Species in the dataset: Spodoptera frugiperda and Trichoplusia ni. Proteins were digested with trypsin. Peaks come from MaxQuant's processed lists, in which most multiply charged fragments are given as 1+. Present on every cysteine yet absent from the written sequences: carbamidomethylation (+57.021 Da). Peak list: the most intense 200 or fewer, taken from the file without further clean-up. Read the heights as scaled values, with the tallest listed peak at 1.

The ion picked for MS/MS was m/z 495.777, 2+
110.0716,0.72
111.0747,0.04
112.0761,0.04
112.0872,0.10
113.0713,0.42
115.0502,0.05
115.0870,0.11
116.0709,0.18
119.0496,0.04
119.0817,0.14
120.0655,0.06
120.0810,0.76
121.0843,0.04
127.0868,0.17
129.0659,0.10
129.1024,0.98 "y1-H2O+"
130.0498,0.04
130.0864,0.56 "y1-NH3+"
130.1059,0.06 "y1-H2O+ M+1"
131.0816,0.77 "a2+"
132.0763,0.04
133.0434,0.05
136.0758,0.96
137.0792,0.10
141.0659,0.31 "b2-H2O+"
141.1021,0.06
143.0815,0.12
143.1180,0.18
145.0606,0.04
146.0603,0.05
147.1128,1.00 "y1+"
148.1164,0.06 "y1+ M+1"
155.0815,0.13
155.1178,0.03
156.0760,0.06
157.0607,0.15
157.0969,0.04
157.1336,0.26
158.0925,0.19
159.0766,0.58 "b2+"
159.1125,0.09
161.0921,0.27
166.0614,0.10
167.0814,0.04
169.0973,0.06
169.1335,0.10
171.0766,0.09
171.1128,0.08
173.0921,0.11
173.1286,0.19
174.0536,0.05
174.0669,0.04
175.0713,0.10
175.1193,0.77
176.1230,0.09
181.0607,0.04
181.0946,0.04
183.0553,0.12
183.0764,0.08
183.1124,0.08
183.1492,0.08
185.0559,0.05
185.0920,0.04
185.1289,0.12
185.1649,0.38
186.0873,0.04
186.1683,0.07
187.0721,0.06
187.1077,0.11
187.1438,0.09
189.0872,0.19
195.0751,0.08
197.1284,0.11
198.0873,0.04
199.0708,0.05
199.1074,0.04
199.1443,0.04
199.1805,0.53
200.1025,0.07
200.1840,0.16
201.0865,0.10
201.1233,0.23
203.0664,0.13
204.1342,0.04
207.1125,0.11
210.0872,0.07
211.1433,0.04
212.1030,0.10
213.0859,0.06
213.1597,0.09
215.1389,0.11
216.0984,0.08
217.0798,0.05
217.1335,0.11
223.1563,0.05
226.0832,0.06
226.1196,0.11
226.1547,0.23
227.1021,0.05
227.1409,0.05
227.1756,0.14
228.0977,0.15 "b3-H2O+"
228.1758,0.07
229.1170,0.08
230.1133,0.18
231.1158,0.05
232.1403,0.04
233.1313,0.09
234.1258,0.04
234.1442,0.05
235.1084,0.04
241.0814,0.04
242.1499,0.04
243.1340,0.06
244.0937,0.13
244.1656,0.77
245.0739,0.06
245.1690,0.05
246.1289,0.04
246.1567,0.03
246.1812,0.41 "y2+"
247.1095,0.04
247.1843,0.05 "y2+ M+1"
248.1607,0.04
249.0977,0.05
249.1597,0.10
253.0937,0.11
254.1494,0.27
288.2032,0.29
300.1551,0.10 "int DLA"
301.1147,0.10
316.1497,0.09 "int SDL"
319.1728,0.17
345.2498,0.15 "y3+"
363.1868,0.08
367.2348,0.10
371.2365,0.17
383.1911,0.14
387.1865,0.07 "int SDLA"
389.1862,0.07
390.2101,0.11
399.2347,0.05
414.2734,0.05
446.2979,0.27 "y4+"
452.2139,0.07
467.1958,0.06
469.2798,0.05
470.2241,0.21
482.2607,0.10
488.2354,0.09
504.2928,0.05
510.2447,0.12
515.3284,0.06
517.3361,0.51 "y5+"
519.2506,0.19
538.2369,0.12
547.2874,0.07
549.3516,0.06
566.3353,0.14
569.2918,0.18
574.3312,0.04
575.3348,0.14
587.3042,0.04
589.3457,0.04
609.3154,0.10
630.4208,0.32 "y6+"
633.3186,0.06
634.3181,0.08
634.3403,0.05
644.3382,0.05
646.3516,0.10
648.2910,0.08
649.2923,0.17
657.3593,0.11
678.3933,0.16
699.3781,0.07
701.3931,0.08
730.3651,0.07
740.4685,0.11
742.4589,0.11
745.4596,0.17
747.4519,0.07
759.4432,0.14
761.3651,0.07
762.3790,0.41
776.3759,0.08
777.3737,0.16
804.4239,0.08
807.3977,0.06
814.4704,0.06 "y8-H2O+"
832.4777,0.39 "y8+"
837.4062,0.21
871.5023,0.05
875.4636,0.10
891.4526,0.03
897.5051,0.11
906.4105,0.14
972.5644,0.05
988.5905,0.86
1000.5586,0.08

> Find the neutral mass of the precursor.
With 1.00728 as the proton mass, (m/z − 1.00728) × 2 = 989.539 Da.

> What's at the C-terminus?
The residue is lysine (K).

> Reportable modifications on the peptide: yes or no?
None to report.

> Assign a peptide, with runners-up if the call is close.
1) GTSDLATVVK 99%